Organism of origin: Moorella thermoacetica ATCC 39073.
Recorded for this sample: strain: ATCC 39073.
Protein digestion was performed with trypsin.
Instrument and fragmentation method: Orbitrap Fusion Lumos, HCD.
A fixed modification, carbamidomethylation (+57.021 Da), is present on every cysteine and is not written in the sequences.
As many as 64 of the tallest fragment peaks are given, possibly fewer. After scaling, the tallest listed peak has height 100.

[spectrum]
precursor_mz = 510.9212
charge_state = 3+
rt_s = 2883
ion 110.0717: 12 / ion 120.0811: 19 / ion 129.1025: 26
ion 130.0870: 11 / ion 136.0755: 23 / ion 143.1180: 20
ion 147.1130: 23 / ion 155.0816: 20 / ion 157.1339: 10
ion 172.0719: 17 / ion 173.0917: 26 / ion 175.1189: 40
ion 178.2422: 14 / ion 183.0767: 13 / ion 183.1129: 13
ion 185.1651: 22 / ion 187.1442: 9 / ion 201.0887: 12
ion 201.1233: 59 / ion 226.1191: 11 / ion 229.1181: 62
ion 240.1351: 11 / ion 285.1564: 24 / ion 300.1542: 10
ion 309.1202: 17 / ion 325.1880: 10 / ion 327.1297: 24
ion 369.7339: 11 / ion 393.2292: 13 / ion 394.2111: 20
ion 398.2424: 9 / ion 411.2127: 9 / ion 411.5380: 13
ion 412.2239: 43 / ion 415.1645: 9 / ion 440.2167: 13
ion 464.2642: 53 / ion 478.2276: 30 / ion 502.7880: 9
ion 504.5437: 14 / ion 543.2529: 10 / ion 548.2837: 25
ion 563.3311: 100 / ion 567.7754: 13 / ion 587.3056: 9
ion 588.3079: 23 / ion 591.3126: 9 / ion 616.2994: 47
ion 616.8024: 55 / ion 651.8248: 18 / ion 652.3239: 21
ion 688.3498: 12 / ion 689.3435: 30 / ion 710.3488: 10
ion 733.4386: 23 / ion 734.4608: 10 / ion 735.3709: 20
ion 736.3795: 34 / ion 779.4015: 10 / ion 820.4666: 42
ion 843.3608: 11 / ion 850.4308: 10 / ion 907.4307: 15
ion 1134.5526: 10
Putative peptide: VEAPGMEKPQWMK [0.90]
Elemental formula: C68H107N17O19S2
Precursor error: +3.1 ppm
Cleavages seen: 5 of 12
Taxon: Moorella thermoacetica
Residues the ladder does not order: V1-E2, G5-K8, P9-M12
What each peak is: [(147.11, "y1"), (689.34, "y5"), (1134.55, "y9"), (567.78, "y9^2+"), (616.30, "y10^2+"), (651.82, "y11^2+"), (229.12, "b2"), (300.15, "b3"), (129.10, "y1-H2O"), (130.09, "y1-NH3"), (201.12, "a2"), (226.12, "int(APG)"), (415.16, "int(PGME)"), (616.80, "y10^2+ M+1"), (652.32, "y11^2+ M+1")]
Another precursor seems to contribute: EASGIVAFAR (2+), giving y1 175.12, b2 201.09, y4 464.26, y5 563.33, y7 733.44, y8 820.47